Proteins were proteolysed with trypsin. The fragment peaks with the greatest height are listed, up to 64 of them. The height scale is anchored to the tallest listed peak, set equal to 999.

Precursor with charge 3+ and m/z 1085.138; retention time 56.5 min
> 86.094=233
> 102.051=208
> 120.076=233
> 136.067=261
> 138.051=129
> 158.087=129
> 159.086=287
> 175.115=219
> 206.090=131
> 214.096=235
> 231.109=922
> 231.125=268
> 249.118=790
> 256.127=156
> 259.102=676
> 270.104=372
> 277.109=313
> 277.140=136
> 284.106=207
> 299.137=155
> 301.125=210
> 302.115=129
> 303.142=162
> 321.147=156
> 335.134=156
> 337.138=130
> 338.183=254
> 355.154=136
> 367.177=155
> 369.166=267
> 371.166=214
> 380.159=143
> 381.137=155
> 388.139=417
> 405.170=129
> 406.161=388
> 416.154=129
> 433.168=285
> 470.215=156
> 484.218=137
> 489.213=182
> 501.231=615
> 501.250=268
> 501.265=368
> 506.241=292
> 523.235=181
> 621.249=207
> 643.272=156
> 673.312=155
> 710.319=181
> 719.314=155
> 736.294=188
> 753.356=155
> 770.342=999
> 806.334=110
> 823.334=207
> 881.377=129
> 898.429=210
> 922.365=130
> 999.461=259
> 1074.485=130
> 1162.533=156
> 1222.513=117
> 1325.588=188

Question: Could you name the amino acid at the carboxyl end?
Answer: R (arginine).

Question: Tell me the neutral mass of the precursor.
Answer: Mass (neutral) 3252.392 Da, computed as (m/z − 1.00728) × 3.

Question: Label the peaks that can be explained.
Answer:
175.115: y1 +R
338.183: y2 +Y
501.250: y3 +Y
673.312: y5 +GD
337.138: y5(2+)
770.342: y6 +P
898.429: y7 +Q
999.461: y8 +T
1162.533: y9 +Y
1325.588: y10 +Y
1074.485: y17(2+)
277.109: b2 +EF
406.161: b3 +E
806.334: b12(2+)
158.087: y1-NH3
321.147: y2-NH3
484.218: y3-NH3
881.377: y7-NH3
259.102: b2-H2O
388.139: b3-H2O
102.051: a1
249.118: a2
302.115: int. WD
416.154: int. NWD
433.168: int. PGDY
506.241: int. DYRA

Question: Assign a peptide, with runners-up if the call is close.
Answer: EFEVWNWDYRADDSDYYTQPGDYYR
Assignment confidence: 90%
Other candidates: none close

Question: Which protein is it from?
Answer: Catalase (katA, P77872, Helicobacter pylori), residues 410 to 434.

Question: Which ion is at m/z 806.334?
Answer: m/z 806.334: b12(2+), the first 12 residues (EFEVWNWDYRAD), charge 2+.